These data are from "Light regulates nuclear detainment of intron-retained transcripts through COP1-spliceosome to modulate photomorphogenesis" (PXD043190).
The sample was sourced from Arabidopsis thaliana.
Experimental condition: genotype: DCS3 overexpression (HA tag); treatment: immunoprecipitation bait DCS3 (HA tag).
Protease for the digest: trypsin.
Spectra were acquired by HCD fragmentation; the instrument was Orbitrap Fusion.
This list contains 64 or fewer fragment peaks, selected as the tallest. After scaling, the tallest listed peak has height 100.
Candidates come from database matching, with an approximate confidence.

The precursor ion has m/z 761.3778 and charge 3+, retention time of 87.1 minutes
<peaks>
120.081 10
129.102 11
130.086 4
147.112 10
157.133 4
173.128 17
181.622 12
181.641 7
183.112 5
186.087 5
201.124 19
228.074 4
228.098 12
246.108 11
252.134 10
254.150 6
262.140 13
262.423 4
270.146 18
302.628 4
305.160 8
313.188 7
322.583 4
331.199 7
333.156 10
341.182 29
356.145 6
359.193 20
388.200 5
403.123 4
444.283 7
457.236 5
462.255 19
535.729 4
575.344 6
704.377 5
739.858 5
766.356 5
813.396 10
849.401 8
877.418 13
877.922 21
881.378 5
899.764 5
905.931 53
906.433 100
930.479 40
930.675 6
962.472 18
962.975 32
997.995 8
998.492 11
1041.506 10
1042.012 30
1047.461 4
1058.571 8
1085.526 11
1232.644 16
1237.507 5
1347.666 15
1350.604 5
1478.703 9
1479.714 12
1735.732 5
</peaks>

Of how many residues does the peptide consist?
Peptide length = 22 residues.

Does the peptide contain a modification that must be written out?
No, there is none to report.

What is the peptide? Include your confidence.
1. LSSAIGGAFMDSSKPEEISLDK, probability 0.99

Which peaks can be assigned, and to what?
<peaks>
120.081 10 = imm F
129.102 11 = y1-H2O
130.086 4 = y1-NH3
147.112 10 = y1
157.133 4 = unknown
173.128 17 = a2
181.622 12 = unknown
181.641 7 = unknown
183.112 5 = b2-H2O
186.087 5 = int(GGA)
201.124 19 = b2
228.074 4 = unknown
228.098 12 = int(SSA-H2O)
246.108 11 = int(SSA)
252.134 10 = unknown
254.150 6 = unknown
262.140 13 = y2
262.423 4 = unknown
270.146 18 = b3-H2O
302.628 4 = unknown
305.160 8 = unknown
313.188 7 = int(SKP)
322.583 4 = unknown
331.199 7 = a4
333.156 10 = int(GGAF)
341.182 29 = b4-H2O
356.145 6 = int(PEE)
359.193 20 = b4
388.200 5 = unknown
403.123 4 = unknown
444.283 7 = unknown
457.236 5 = y8-NH3^2
462.255 19 = y4
535.729 4 = unknown
575.344 6 = y5
704.377 5 = y6
739.858 5 = y13^2
766.356 5 = unknown
813.396 10 = y14^2
849.401 8 = unknown
877.418 13 = y16^2
877.922 21 = y16^2 iso1
881.378 5 = unknown
899.764 5 = unknown
905.931 53 = y17^2
906.433 100 = y17^2 iso1
930.479 40 = y8
930.675 6 = unknown
962.472 18 = y18^2
962.975 32 = y18^2 iso1
997.995 8 = y19^2
998.492 11 = y19^2 iso1
1041.506 10 = y20^2
1042.012 30 = unknown
1047.461 4 = unknown
1058.571 8 = y9
1085.526 11 = unknown
1232.644 16 = y11
1237.507 5 = unknown
1347.666 15 = y12
1350.604 5 = unknown
1478.703 9 = y13
1479.714 12 = y13 iso1
1735.732 5 = unknown
</peaks>

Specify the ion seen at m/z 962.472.
m/z 962.472 is assigned as y18^2, that is, the last 18 residues (IGGAFMDSSKPEEISLDK), charge 2+.

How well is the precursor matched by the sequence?
theoretical_mz=761.3789; error=-1.4 ppm.

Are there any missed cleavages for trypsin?
No site was missed.